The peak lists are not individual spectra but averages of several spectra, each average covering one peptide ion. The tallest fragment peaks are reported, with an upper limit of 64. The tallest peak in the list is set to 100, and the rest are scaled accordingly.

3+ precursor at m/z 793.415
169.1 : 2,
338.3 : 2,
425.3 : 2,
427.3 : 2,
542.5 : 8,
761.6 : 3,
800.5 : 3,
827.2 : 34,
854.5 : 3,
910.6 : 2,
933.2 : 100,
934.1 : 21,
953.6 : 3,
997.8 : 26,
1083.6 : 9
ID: ASLIEPDGGQLVDLVAPEEGGRR
Match probability: 0.60
Other candidates: nothing close
Fragment ions: 427.3 (y4-H2O); 542.5 (y10++); 800.5 (y7); 827.2 (y16++); 854.5 (y8-NH3); 933.2 (y18++); 953.6 (y9-NH3); 997.8 (y19++); 1083.6 (y10)

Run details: The biological material was derived from Zea mays. The peptide ions were fragmented by HCD. Fragment masses are of low resolution, good to about 0.5 m/z.